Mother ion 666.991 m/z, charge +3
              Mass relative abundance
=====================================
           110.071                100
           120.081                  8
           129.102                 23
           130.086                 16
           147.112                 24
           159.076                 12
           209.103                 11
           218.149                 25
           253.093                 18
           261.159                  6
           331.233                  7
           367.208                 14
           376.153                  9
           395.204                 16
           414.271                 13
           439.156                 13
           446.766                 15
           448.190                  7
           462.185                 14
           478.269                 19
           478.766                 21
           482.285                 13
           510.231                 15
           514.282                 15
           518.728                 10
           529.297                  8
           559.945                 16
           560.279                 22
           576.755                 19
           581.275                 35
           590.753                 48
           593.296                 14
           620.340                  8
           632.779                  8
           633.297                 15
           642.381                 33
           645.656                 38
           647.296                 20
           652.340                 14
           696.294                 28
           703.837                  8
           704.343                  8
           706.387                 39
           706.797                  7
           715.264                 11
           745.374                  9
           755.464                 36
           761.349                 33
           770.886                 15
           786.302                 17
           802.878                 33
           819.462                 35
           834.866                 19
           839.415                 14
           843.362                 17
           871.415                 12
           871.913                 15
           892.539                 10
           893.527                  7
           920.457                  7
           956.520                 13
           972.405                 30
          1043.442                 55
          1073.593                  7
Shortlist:
1. TGVHDADFEAHIIDM(+15.99)LAK (confidence 0.99)
Calculated mass: 1997.9517 Da
Explained intensity: 82%
Source protein: CMP-N-acetylneuraminate-beta-galactosamide-alpha-2,3-sialyltransferase 2 (ST3GAL2, Q16842)
Location: 323-340
Taxon: Homo sapiens
Observed mass: 1997.951 Da
Assigned peaks: 110.071 [immonium H], 1043.442 [b10], 590.753 [b11^2], 645.656 [prec-CH4SO^3], 755.464 [y7-CH4SO], 581.275 [y15^3], 819.462 [y7], 761.349 [b14^2], 802.878 [y14^2], 642.381 [y6-CH4SO], 972.405 [b9], 696.294 [b7], 218.149 [y2], 147.112 [y1], 129.102 [y1-H2O], 478.766 [y8^2], 647.296 [b12^2], 478.269 [y4], 834.866 [b15^2], 253.093 [internal HD], 843.362 [b8], 130.086 [y1-NH3], 395.204 [b4], 446.766 [y8-CH4SO^2], 510.231 [b5], 871.913 [y15^2 13C], 770.886 [y14-CH4SO^2], 514.282 [y9^2], 839.415 [y15-CH4SO^2], 367.208 [a4], 652.340 [y11^2], 593.296 [y5], 439.156 [internal HDAD], 414.271 [y4-CH4SO], 956.520 [y8], 482.285 [y9-CH4SO^2], 871.415 [y15^2], 159.076 [b2], 209.103 [internal AH], 376.153 [internal IDM(+15.99)], 745.374 [y13^2], 120.081 [immonium F], 529.297 [y5-CH4SO], 620.340 [y11-CH4SO^2], 704.343 [b13^2 13C], 703.837 [b13^2], 331.233 [y3]

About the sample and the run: The specimen is from Homo sapiens. Digested with trypsin. Fragment ions were generated by HCD.